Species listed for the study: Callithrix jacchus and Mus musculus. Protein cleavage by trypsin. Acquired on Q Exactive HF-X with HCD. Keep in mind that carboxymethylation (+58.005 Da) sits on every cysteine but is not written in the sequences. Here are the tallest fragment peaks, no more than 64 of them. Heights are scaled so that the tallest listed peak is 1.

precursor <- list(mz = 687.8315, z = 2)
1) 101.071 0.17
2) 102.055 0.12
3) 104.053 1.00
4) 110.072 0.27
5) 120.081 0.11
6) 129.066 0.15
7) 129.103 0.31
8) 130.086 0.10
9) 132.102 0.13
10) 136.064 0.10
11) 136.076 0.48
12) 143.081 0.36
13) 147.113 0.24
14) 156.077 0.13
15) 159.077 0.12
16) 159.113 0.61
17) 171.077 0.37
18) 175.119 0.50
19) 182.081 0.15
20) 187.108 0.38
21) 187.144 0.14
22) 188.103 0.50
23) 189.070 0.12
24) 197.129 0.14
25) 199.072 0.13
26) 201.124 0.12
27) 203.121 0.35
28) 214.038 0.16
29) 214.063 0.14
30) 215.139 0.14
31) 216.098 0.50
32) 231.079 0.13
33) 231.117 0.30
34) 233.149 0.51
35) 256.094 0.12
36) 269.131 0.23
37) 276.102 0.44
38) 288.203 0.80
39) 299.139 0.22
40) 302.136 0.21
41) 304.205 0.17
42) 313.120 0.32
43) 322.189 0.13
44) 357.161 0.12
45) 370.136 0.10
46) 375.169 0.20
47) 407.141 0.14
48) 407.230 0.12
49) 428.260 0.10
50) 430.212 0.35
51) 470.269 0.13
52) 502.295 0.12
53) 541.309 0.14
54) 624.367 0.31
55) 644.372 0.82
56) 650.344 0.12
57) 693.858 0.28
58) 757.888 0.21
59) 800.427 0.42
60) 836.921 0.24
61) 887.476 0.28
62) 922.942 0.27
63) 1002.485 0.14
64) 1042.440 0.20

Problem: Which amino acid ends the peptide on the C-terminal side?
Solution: R (arginine).

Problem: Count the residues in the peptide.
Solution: It has 14 residues.

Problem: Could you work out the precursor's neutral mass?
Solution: Neutral mass: 1373.648 Da; formula: (m/z − 1.00728) × 2.

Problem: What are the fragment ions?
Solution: 288.203 -> y2, 159.113 -> a2, 175.119 -> y1, 216.098 -> internal ASG, 800.427 -> y8, 187.108 -> b2, 302.136 -> b3, 1002.485 -> y10, 102.055 -> imm(E)

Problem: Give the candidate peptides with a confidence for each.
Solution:
1) SVDADSPAEASGLR (99%)